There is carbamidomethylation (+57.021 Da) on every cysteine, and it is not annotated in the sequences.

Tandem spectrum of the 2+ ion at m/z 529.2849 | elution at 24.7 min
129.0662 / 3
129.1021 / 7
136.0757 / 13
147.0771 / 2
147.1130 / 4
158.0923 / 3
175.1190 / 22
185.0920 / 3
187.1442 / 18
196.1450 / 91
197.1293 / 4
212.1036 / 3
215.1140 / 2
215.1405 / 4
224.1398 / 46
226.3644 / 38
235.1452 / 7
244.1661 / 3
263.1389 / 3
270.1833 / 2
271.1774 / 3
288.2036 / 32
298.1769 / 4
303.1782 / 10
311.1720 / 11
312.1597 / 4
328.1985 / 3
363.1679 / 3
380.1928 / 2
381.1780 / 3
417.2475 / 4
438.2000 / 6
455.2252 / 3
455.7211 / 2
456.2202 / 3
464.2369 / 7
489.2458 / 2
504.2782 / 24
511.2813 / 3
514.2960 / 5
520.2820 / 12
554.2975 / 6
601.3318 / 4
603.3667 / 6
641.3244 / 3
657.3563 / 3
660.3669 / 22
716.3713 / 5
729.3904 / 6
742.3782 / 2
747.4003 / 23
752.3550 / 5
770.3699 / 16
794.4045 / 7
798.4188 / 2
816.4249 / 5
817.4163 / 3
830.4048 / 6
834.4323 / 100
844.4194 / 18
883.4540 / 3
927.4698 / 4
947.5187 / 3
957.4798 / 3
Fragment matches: none made
Possible sequences: no confident match

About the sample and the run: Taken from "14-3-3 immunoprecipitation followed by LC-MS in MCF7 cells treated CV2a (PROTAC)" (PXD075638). The sample analysed here came from Homo sapiens. The study tests whether a molecular glue-based PROTAC (CV2a), linking a 14-3-3/ERα stabilizer to a VHL ligand, stabilizes the 14-3-3/ERα complex in cells. MCF7 cells were treated with vehicle (DMSO) or 10 µM CV2a for 6 or 24 h, and endogenous 14-3-3 was immunoprecipitated and its interactors were profiled by label-free LC-MS/MS. The sample: strain: MCF7; material: cells; extract: pan-14-3-3 immunoprecipitation. The protease used was trypsin. Measured on Orbitrap Exploris 480 (HCD).